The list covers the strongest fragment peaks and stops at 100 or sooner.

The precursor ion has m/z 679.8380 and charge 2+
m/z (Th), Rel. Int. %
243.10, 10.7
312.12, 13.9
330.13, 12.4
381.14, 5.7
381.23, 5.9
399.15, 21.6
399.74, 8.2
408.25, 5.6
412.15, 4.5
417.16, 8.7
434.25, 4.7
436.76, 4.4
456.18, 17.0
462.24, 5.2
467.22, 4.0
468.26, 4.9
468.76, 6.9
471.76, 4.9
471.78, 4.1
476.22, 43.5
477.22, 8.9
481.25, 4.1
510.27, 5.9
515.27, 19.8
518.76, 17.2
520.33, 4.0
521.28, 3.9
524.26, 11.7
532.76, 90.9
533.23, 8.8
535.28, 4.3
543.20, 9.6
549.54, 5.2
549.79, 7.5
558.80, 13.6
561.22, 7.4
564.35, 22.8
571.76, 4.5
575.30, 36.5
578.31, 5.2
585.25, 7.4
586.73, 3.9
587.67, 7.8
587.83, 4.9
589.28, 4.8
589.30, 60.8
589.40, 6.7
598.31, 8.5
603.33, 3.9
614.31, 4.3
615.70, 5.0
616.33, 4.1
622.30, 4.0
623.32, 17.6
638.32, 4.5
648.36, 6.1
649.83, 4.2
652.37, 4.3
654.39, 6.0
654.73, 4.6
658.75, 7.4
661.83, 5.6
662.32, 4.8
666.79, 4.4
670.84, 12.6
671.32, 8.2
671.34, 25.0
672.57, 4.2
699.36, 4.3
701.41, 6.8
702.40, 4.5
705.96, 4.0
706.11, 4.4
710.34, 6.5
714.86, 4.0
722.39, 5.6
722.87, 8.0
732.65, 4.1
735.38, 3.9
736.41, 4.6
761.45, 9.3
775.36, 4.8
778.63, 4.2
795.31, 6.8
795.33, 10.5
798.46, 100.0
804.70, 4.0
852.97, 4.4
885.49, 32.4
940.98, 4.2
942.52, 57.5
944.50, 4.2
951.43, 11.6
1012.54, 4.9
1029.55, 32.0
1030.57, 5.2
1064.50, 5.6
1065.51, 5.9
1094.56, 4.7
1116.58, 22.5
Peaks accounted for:
y3 +LLY: 408.25
y4 +R: 564.35
y5 +H: 701.41
y6 +P: 798.46
y6²⁺: 399.74
y7 +S: 885.49
y8 +G: 942.52
y8²⁺: 471.76
y9 +S: 1029.55
y9²⁺: 515.27
y10 +S: 1116.58
y10²⁺: 558.80
y11²⁺ +E: 623.32
b2 +[Acetyl]-AE: 243.10
b3 +S: 330.13
b4 +S: 417.16
b6 +GS: 561.22
b8 +PH: 795.33
b9 +R: 951.43
b9²⁺: 476.22
b10 +L: 1064.50
b10²⁺: 532.76
b11²⁺ +L: 589.30
y7-H2O²⁺: 434.25
y9-NH3: 1012.54
y10-H2O²⁺: 549.79
y11-H2O²⁺: 614.31
b3-H2O: 312.12
b4-H2O: 399.15
b5-H2O: 456.18
b6-H2O: 543.20
b9-H2O²⁺: 467.22
b10-NH3²⁺: 524.26
precursor-H2O²⁺: 670.84
precursor-NH3²⁺: 671.32
b10+i: 1065.51
Peptide call: [Acetyl]-AESSGSPHRLLY (firm)
Mods: acetylation on the N-terminus | Calculated mass: 1357.6626 Da | Mass error: -0.9 ppm | Matched intensity: 65% | Precursor neutral mass: 1357.661 Da | Residues whose order the peaks leave open: none

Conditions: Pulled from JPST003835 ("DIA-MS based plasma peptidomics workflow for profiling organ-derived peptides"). The analysed material came from Mus musculus. Sample conditions: material: liver; extract: endogenous peptide extract. Keep in mind that nobody digested this sample with a protease before measuring it. The peptides were measured on timsTOF HT.